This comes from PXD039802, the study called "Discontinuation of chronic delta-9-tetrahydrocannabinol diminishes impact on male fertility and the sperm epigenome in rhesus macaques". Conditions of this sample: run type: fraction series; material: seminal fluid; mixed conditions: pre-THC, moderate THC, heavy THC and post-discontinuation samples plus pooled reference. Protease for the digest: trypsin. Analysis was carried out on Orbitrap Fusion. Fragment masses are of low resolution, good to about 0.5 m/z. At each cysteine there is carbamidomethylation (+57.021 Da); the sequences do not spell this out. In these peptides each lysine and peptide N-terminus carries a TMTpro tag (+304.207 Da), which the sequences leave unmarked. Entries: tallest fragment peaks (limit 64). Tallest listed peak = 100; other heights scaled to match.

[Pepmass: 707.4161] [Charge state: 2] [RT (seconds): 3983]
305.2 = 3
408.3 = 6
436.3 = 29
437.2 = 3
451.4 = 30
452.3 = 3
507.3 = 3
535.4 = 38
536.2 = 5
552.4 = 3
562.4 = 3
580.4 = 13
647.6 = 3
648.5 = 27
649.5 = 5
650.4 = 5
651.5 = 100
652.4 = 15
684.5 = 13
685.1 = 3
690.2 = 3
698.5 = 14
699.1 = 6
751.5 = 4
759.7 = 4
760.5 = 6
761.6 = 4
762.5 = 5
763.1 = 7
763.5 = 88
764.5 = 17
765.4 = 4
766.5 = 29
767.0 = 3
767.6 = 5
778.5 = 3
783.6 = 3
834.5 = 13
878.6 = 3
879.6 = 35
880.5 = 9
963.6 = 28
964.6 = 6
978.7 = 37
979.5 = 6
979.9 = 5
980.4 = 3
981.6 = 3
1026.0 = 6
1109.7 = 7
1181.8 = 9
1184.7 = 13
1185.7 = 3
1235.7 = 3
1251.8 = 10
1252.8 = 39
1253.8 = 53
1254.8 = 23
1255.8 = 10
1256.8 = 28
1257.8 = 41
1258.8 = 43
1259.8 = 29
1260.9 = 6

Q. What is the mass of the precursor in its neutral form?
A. 1412.818 Da = 2 × (m/z − 1.00728).

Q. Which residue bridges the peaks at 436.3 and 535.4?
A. The step is 99.1; valine (V) has residue mass 99.1 and matches it.

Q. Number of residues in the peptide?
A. The peptide has 7 residues.

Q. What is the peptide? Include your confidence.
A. MVLDAEK
Confidence in the match: 0.99

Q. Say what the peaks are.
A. [(451.4, "y1 +K"), (580.4, "y2 +E"), (651.5, "y3 +A"), (766.5, "y4 +D"), (879.6, "y5 +L"), (978.7, "y6 +V"), (436.3, "b1 +M"), (535.4, "b2 +V"), (648.5, "b3 +L"), (763.5, "b4 +D"), (834.5, "b5 +A"), (963.6, "b6 +E"), (562.4, "y2-H2O"), (408.3, "a1"), (507.3, "a2"), (698.5, "prec-H2O++"), (437.2, "b1 iso1"), (452.3, "y1 iso1"), (536.2, "b2 iso1"), (649.5, "b3 iso1"), (652.4, "y3 iso1"), (764.5, "b4 iso1"), (880.5, "y5 iso1"), (964.6, "b6 iso1"), (979.5, "y6 iso1")]

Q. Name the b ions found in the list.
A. b1, b2, b3, b4, b5 and b6.